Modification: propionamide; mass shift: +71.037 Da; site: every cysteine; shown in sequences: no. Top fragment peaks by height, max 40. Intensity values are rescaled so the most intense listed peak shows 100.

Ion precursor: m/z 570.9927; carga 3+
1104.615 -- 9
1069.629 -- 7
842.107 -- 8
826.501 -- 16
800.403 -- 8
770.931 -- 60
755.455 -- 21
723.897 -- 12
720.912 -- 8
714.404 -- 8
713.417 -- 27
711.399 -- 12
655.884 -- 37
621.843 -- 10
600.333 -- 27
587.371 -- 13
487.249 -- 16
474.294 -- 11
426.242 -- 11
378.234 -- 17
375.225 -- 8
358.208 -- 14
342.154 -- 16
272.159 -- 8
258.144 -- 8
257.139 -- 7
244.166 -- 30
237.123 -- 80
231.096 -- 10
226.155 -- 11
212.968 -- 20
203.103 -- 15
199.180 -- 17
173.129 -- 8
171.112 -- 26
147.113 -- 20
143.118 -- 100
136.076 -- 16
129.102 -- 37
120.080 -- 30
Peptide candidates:
* GITEGALDKILIENPK | high
Modified residues: none; Formula: C76H131N19O25; Mass error: -0.0 ppm; Explained intensity: 58%; Protein match: N-acetyltaurine hydrolase (PTER, A6QLJ8); Position in protein: 328-343; Species: Bos taurus; Residues whose order the peaks leave open: G1-I2, G5-L7, D8-K9
Interpreted peaks:
a2 143.12
y14²⁺ 770.93
y12²⁺ 655.88
y1-H2O 129.10
y2 244.17
y5 600.33
y6 713.42
b2 171.11
y1 147.11
y4 487.25
y7 826.50
TE-CO internal 203.10
y3 358.21
y13-H2O²⁺ 711.40
y2-H2O 226.16
TE internal 231.10
b3 272.16
y9 1069.63

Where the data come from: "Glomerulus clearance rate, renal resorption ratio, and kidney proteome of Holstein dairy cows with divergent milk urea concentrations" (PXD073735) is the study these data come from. Material from Bos taurus was analysed. The sample: strain: German Holstein; material: kidney cortex and medulla; medium: total mixed ration, 15% crude protein. Digest: trypsin. Spectrometer: Q Exactive HF.